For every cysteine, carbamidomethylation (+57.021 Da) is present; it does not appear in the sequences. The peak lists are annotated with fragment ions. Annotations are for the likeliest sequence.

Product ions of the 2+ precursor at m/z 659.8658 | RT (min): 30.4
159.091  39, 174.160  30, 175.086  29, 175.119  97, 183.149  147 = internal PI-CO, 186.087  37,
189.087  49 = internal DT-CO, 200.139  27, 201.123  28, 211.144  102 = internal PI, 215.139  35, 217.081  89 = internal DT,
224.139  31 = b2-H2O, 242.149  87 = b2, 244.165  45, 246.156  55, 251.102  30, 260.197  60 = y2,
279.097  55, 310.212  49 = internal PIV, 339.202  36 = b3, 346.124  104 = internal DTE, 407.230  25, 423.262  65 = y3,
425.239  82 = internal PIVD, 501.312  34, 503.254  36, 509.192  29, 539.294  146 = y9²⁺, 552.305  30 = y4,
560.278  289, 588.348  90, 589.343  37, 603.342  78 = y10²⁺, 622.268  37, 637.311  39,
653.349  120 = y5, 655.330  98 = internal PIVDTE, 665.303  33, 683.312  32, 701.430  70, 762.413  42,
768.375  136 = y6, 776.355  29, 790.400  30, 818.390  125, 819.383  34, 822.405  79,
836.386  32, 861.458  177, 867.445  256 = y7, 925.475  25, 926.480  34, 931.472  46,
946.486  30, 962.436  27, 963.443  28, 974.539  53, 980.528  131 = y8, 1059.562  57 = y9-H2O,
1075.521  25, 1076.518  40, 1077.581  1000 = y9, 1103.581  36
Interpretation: (ac)-AKPIVDTEYLK, probability 0.98
Molecular formula: C61H99N13O19 | Calculated monoisotopic mass: 1317.7180 Da | Precursor error: -0.7 ppm | Bond coverage: 9 of 10 | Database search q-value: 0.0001 | Observed mass: 1317.717 Da | Residues whose order the peaks leave open: L10-K11
Probably co-isolated: LQIWDTAGQER (2+), giving y1 175.119, y5 560.278, y7 776.355, y8 962.436, y9 1075.521

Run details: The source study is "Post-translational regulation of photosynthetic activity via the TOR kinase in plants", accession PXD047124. The analysed material came from Nicotiana benthamiana. Sample conditions: material: leaf; treatment: biotin labelling; time: 2 h; extract: streptavidin enrichment of biotinylated proteins. Protein cleavage by trypsin. Data were collected with HCD fragmentation on Q Exactive.